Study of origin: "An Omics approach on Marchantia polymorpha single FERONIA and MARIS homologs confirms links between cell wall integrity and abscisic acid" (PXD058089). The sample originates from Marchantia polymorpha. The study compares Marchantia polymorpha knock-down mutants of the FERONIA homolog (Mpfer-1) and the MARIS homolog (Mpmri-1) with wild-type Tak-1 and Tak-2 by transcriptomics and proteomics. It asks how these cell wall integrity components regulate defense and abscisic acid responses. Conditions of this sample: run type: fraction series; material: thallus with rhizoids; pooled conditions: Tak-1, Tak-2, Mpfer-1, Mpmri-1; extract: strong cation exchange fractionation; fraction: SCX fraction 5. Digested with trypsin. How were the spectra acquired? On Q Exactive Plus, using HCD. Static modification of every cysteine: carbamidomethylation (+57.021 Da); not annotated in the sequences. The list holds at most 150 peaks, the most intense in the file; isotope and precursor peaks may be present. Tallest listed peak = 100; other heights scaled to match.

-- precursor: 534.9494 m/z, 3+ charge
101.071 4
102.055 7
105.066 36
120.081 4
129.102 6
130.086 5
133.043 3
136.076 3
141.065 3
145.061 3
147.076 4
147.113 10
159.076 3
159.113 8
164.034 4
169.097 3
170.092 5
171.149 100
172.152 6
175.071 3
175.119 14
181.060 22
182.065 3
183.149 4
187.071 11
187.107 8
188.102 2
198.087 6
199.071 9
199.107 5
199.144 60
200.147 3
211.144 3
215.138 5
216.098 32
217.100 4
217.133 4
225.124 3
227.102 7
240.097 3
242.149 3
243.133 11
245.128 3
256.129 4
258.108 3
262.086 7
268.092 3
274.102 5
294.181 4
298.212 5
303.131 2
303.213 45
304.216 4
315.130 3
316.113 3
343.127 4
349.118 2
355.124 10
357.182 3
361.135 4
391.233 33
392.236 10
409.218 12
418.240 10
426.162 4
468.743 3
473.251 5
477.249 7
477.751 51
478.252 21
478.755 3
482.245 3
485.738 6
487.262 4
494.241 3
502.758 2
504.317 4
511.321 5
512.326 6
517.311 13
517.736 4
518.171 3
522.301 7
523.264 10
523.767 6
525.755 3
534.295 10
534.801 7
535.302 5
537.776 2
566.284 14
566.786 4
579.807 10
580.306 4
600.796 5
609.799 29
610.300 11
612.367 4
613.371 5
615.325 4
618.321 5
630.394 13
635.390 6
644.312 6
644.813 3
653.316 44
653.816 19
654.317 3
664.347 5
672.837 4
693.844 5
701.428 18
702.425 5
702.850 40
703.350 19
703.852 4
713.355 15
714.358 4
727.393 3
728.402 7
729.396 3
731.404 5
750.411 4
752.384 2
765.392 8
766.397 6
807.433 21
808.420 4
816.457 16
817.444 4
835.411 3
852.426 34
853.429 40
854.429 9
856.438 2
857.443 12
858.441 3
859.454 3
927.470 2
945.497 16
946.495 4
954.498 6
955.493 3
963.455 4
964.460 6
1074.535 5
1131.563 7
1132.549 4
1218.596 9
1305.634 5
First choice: VVVSSGEEDALVDKR (99%)
Calculated mass: 1601.8261 Da | Mass error: +0.2 ppm | Share of listed intensity explained: 46% | Bond coverage: 14 of 14 | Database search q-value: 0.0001 | Observed mass: 1601.826 Da | Stretches of unproven order: none
Ion assignments: E immonium at 102.06; int SG at 145.06; int SS-CO at 147.08; int GE-CO at 159.08; int VS-CO at 159.11; int VS-H2O at 169.10; a2 at 171.15; a2 isotope at 172.15; int SS at 175.07; y1 at 175.12; int GE at 187.07; int VS at 187.11; b2 at 199.14; b2 isotope at 200.15; int SGE at 274.10; b3 at 298.21; y2 at 303.21; y2 isotope at 304.22; int GEE at 316.11; int SSGE at 361.14; y3 at 418.24; y8^2 at 473.25; y4 at 517.31; y9^2 at 537.78; y10^2 at 566.28; y10^2 isotope at 566.79; y11-H2O^2 at 600.80; y11^2 at 609.80; y11^2 isotope at 610.30; y5-NH3 at 613.37; y5 at 630.39; y12-H2O^2 at 644.31; y12-H2O^2 isotope at 644.81; y12^2 at 653.32; y12^2 isotope at 653.82; y12^2 2nd isotope at 654.32; y13-H2O^2 at 693.84; y6 at 701.43; y13^2 at 702.85; y13^2 isotope at 703.35; y13^2 2nd isotope at 703.85; y14^2 at 752.38; y7 at 816.46; y8 at 945.50; y8 isotope at 946.50; y9 at 1074.54; y10 at 1131.56; y11 at 1218.60; y12 at 1305.63
Probable second peptide in the scan: LPEDTPPGLK [z=2] - y1 at 147.11; b2 at 211.14; y5 at 511.32; y6 at 612.37; y7 at 727.39; y8 at 856.44